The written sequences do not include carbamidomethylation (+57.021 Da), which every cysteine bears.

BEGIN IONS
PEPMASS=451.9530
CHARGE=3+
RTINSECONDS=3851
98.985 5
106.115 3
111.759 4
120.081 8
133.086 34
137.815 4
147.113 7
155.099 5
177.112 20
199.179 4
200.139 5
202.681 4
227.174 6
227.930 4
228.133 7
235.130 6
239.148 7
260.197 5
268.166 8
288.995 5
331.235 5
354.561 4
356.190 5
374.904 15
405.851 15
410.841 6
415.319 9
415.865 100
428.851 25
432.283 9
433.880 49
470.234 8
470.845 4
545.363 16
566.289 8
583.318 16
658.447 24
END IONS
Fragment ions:
* 147.113 = y1+
* 200.139 = a2+
* 228.133 = b2+
* 260.197 = y2+
* 331.235 = y3+
* 356.190 = b3+
* 432.283 = y4+
* 470.234 = b4+
* 545.363 = y5+
* 566.289 = b5-NH3+
* 583.318 = b5+
* 658.447 = y6+
Proposed sequence: NLQNLLILTAIK
Match probability: 0.99
Competing matches: none found
Modified residues: none | Calculated monoisotopic mass: 1352.8391 Da | Backbone bonds with an ion: 10 of 11 | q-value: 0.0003 | Residues the ladder does not order: N1-L2

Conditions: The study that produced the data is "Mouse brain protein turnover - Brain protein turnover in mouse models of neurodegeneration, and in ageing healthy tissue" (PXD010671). This one is from Mus musculus. Sample details: medium: heavy lysine (13C6-lysine) diet. The protein sample was treated with trypsin for digestion. The measurements used Q Exactive as the mass spectrometer and HCD for fragmentation.